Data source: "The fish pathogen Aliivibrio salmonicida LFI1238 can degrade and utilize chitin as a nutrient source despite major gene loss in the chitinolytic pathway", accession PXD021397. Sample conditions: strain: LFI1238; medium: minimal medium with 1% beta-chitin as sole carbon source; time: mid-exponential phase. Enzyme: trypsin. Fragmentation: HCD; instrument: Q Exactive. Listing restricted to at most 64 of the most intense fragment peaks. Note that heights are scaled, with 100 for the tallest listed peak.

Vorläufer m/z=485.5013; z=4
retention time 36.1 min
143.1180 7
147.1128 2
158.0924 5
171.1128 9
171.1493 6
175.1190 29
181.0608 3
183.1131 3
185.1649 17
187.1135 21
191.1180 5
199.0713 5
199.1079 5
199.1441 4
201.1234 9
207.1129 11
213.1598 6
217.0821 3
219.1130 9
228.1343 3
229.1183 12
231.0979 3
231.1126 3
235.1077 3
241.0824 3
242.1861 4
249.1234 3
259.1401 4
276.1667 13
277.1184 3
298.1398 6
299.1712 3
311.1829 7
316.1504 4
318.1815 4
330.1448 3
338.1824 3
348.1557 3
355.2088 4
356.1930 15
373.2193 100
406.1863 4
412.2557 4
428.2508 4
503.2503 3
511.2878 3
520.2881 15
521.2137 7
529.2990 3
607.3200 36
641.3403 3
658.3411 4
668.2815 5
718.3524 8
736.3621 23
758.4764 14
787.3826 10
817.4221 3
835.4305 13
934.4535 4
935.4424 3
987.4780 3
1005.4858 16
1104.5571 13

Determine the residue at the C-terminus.
Arginine, i.e. R.

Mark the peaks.
175.1190: y1; 276.1667: y2; 373.2193: y3; 187.1135: y3^2; 520.2881: y4; 607.3200: y5; 736.3621: y6; 835.4305: y7; 242.1861: b2; 428.2508: b4; 529.2990: b5; 658.3411: b6; 787.3826: b7; 934.4535: b8; 1005.4858: b9; 503.2503: b9^2; 1104.5571: b10; 158.0924: y1-NH3; 259.1401: y2-NH3; 355.2088: y3-H2O; 356.1930: y3-NH3; 718.3524: y6-H2O; 817.4221: y7-H2O; 511.2878: b5-H2O; 987.4780: b9-H2O; 143.1180: internal AV-CO; 171.1128: internal AV; 171.1493: internal VV-CO; 191.1180: internal FA-CO; 199.0713: internal DT-H2O; 199.1079: internal PT; 199.1441: internal VV; 201.1234: internal VE-CO; 207.1129: internal SF-CO; 217.0821: internal DT; 219.1130: internal FA; 229.1183: internal VE; 231.0979: internal TE; 235.1077: internal SF; 249.1234: internal EF-CO; 277.1184: internal EF; 298.1398: internal VES-H2O; 316.1504: internal VES; 318.1815: internal FAV; 330.1448: internal EFA-H2O; 348.1557: internal EFA

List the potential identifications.
LKADTEEFAVVESFPTR 99%

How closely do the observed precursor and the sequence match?
Against the calculated m/z of 485.5006, the error is +1.4 ppm.

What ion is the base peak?
The ion y3 gives the peak at m/z 373.2193; it corresponds to the last 3 residues (PTR), charge 1+.

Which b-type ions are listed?
b2, b4, b5, b6, b7, b8, b9 and b10.